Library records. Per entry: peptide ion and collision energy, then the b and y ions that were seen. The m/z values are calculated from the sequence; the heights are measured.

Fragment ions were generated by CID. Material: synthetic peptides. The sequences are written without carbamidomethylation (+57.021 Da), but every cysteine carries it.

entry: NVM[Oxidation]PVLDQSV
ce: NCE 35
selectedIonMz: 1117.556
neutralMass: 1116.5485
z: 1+
moz: [333.177, 361.154, 448.204, 458.207, 557.275, 561.288, 660.356, 670.359, 757.409, 785.386, 904.444, 913.445, 1000.477, 1003.513]
height: [0.53, 7.07, 0.94, 0.51, 13.57, 4.35, 0.88, 24.65, 100.00, 16.58, 43.24, 40.70, 38.62, 4.01]
label: ["y(3)", "b(3)", "y(4)", "b(4)", "b(5)", "y(5)", "y(6)", "b(6)", "y(7)", "b(7)", "y(8)", "b(8)", "b(9)", "y(9)"]

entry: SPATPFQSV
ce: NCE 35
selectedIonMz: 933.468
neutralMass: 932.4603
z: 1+
moz: [333.177, 357.177, 454.230, 480.245, 577.298, 601.298, 678.346, 729.357, 749.383, 816.389, 846.436]
height: [3.88, 3.51, 0.68, 1.49, 100.00, 6.14, 24.39, 20.96, 2.47, 17.68, 2.71]
label: ["y(3)", "b(4)", "b(5)", "y(4)", "y(5)", "b(6)", "y(6)", "b(7)", "y(7)", "b(8)", "y(8)"]

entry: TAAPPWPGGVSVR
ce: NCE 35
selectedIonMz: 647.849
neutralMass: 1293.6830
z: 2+
moz: [244.129, 274.187, 287.669, 336.195, 341.182, 361.219, 429.235, 438.235, 460.288, 477.761, 517.309, 526.288, 561.806, 574.331, 597.325, 624.314, 671.383, 721.367, 778.388, 835.410, 857.463, 934.478, 954.516, 1021.510, 1051.568, 1120.579, 1122.605]
height: [0.53, 0.33, 0.04, 0.07, 0.66, 0.81, 0.23, 0.29, 0.82, 2.11, 0.71, 100.00, 18.01, 0.64, 0.69, 11.22, 5.94, 0.37, 0.16, 0.42, 0.77, 0.83, 7.46, 0.22, 3.78, 1.11, 0.39]
label: ["b(3)", "y(2)", "y(6)²⁺", "y(7)²⁺", "b(4)", "y(3)", "y(8)²⁺", "b(5)", "y(4)", "y(9)²⁺", "y(5)", "y(10)²⁺", "y(11)²⁺", "y(6)", "y(12)²⁺", "b(6)", "y(7)", "b(7)", "b(8)", "b(9)", "y(8)", "b(10)", "y(9)", "b(11)", "y(10)", "b(12)", "y(11)"]

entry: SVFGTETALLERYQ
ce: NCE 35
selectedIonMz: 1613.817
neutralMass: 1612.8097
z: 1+
moz: [466.241, 492.245, 595.283, 621.288, 708.367, 722.336, 793.373, 821.452, 892.489, 906.457, 993.536, 1019.541, 1122.579, 1148.583, 1223.627, 1280.648, 1304.684, 1427.717, 1467.748, 1526.785]
height: [7.18, 0.35, 4.31, 0.92, 3.03, 1.34, 1.57, 10.77, 11.76, 3.03, 97.56, 3.72, 12.22, 4.59, 8.38, 22.17, 100.00, 13.12, 88.82, 4.94]
label: ["y(3)", "b(5)", "y(4)", "b(6)", "y(5)", "b(7)", "b(8)", "y(6)", "y(7)", "b(9)", "y(8)", "b(10)", "y(9)", "b(11)", "y(10)", "y(11)", "b(12)", "y(12)", "b(13)", "y(13)"]